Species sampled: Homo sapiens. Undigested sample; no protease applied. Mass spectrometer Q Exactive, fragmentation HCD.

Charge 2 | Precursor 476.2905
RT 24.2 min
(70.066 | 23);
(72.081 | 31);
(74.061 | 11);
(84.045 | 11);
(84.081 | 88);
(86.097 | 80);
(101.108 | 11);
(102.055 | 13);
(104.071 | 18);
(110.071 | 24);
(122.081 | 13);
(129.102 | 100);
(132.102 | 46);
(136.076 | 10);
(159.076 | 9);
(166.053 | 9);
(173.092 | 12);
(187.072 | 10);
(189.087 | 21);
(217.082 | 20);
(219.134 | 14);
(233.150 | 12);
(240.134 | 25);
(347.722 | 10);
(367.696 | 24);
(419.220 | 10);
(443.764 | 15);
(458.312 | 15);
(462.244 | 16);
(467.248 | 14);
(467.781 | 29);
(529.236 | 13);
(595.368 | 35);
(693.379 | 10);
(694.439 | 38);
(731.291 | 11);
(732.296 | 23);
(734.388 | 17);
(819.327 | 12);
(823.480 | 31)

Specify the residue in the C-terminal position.
A, alanine.

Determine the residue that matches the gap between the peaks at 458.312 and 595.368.
For a gap of 137.056, the match is histidine (H), with residue mass 137.059.

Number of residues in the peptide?
The peptide has 8 residues.

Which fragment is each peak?
72.081 → immonium V
84.045 → immonium E-H2O
84.081 → immonium K-NH3
86.097 → immonium L/I
101.108 → a1
102.055 → immonium E
110.071 → immonium H
240.134 → b2-H2O
347.722 → y6++
458.312 → y4
467.781 → prec-NH3++
595.368 → y5
694.439 → y6
823.480 → y7

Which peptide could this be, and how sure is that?
KEVHIRVA
Probability correct: 0.99